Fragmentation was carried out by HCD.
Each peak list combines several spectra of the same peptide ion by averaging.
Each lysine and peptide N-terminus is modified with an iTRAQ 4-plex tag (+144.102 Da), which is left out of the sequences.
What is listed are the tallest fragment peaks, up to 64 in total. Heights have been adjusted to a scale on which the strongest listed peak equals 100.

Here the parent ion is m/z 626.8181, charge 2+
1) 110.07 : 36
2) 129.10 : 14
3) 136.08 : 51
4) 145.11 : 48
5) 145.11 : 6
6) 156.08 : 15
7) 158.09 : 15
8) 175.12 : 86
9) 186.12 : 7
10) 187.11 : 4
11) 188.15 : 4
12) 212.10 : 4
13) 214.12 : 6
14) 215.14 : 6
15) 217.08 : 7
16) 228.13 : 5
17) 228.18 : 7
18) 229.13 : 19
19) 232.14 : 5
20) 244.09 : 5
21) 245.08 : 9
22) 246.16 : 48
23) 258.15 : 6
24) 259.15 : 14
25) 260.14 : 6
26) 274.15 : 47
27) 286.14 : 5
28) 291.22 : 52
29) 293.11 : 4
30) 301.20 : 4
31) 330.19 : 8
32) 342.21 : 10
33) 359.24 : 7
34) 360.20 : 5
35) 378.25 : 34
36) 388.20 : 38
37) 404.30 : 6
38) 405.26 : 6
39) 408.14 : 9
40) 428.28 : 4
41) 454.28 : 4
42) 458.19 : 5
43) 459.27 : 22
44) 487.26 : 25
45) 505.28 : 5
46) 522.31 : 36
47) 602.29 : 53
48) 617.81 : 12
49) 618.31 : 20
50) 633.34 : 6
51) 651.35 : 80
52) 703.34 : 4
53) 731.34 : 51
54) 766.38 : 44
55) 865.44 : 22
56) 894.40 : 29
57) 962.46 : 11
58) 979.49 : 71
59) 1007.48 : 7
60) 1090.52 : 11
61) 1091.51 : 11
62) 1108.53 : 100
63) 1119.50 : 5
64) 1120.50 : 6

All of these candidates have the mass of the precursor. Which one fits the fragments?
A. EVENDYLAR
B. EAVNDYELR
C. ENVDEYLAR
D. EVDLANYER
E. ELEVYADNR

Result: C, ENVDEYLAR. b and y ions matched to peaks: 9 for A, 3 for B, 15 for C, 3 for D and 3 for E.

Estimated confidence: 99%
Annotation: 136.08 = Imm-Y, 145.11 = tag ion, 158.09 = y1-NH3, 175.12 = y1, 186.12 = internal-NV-CO, 214.12 = internal-NV, 217.08 = internal-DE-CO, 229.13 = y2-NH3, 245.08 = internal-DE, 246.16 = y2, 274.15 = b1, 293.11 = internal-EY, 342.21 = y3-NH3, 359.24 = y3, 360.20 = a2, 388.20 = b2, 408.14 = internal-DEY, 458.19 = internal-NVDE, 459.27 = a3, 487.26 = b3, 505.28 = y4-NH3, 522.31 = y4, 602.29 = b4, 617.81 = precursor-H2O 2+, 618.31 = precursor-NH3 2+, 633.34 = y5-H2O, 651.35 = y5, 703.34 = a5, 731.34 = b5, 766.38 = y6, 865.44 = y7, 894.40 = b6, 962.46 = y8-NH3, 979.49 = y8, 1007.48 = b7